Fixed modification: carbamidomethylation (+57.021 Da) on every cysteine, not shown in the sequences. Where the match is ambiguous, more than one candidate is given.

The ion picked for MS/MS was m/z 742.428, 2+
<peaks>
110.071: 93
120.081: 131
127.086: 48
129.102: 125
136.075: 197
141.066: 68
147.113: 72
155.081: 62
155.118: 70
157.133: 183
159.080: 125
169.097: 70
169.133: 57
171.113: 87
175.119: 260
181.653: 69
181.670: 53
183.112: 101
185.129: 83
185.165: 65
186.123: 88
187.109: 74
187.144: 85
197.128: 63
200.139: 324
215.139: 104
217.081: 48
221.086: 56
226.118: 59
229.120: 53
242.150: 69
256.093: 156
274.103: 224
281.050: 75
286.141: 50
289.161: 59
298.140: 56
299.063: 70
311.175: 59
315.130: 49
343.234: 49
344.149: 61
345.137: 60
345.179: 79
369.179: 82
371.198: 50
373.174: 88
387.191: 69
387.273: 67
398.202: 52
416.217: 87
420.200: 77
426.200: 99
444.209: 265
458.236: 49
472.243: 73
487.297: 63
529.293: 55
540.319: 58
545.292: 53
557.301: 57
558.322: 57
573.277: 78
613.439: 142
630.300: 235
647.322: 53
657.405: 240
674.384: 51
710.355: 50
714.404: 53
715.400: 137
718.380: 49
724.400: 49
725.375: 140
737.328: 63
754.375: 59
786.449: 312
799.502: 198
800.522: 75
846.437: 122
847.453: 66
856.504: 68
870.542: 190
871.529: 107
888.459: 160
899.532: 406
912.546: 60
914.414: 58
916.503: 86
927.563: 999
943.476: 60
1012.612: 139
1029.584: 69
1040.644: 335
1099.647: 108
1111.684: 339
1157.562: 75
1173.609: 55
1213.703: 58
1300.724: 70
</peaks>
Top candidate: GTDVAIGAADIILVR (confidence 0.50); alternatively GTDVALGAADIILVR (confidence 0.50)
Leucine and isoleucine cannot be told apart here.
Precursor neutral mass: 1482.841 Da
Interpreted peaks for the first candidate:
141.066,b2-H2O+
175.119,y1+
242.150,int(AIG)
256.093,b3-H2O+
274.103,b3+
286.141,int(DVA)
315.130,int(GAAD)
345.179,a4+
373.174,b4+
387.273,y3+
416.217,a5+
426.200,b5-H2O+
444.209,b5+
613.439,y5+
799.502,y7+
870.542,y8+
927.563,y9+
1040.644,y10+
1111.684,y11+
Further peaks fit a co-eluting peptide: LASNSLLEGLVVGGR (2+), giving b2+ 185.129, y3+ 289.161, y5+ 487.297, y7+ 657.405, y8+ 786.449, y9+ 899.532, y10+ 1012.612, y11+ 1099.647, y13+ 1300.724

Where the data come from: Source organism: Mycobacterium tuberculosis H37Rv. The digesting enzyme was trypsin. Instrument = Orbitrap Eclipse.